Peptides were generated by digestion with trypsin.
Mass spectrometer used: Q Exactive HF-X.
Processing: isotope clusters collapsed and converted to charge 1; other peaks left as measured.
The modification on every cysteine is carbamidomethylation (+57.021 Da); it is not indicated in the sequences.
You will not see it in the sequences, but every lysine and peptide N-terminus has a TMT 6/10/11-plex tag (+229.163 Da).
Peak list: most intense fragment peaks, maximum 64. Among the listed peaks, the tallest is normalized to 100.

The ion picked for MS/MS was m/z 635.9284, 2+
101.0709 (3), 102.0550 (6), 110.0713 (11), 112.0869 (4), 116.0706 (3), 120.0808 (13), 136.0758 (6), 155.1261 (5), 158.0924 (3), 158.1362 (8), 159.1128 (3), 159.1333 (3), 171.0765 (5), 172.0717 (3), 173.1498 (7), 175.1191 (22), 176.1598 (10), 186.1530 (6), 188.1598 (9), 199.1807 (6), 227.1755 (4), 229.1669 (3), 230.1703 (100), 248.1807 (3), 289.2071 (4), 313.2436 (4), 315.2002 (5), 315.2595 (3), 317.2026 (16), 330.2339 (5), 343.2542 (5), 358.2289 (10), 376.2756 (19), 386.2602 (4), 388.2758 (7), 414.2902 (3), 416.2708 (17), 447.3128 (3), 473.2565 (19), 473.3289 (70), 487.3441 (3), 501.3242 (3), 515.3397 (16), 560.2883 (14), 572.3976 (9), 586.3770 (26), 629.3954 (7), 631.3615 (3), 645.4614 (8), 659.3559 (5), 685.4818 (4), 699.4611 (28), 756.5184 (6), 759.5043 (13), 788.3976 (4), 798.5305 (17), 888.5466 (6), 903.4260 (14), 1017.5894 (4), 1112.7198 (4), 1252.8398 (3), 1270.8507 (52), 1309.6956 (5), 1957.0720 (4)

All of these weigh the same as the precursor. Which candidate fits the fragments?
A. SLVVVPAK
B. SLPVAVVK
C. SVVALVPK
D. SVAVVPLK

C

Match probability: 0.99
Marked peaks: intact tag 230.1703, a1 289.2071, b1 317.2026, y1 376.2756, a2 388.2758, b2 416.2708, y2 473.3289, a3 487.3441, b3 515.3397, y3 572.3976, b4 586.3770, y4 685.4818, b5 699.4611, y5 756.5184, b6 798.5305, parent 1270.8507